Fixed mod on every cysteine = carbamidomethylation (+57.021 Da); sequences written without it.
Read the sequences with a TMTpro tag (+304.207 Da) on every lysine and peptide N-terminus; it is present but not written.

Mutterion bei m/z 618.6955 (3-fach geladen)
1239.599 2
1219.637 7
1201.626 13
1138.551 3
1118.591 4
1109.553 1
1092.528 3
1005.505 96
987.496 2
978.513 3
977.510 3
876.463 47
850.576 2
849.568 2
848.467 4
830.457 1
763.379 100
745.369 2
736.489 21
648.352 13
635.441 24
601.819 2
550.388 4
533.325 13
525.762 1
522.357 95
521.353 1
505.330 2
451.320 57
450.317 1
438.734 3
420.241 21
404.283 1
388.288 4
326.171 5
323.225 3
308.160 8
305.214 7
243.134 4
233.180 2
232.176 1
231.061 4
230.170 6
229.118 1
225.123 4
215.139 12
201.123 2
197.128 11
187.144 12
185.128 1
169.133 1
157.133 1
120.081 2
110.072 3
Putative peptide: DIDDLEITLAK
Probability correct: 50%
Runners-up: DIDDLELTLAK (50%)
Observed mass: 1853.065 Da
Annotation (first sequence):
763.379 b4
1005.505 b6
522.357 y2
451.320 y1
876.463 b5
635.441 y3
736.489 y4
420.241 b1
648.352 b3
533.325 b2
1201.626 b8-H2O
187.144 internal IT-CO
215.139 internal IT
197.128 internal IT-H2O
305.214 cleaved tag
1219.637 b8
225.123 internal LE-H2O
1118.591 b7
848.467 a5
243.134 internal LE
231.061 internal DD
978.513 a6 isotope
977.510 a6
987.496 b6-H2O
745.369 b4-H2O
849.568 y5
201.123 internal ID-CO
505.330 a2
157.133 internal LA-CO
229.118 internal ID
185.128 internal LA

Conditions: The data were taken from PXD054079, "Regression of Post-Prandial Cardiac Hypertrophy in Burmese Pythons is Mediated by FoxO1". Species: Python bivittatus. Sample details: material: heart ventricle tissue; mixed: pooled feeding timepoints (TMT multiplex). Enzymatic digestion was performed using trypsin. Spectrometer: Q Exactive HF-X. Charge deconvolution was applied to those fragments whose charge was readable.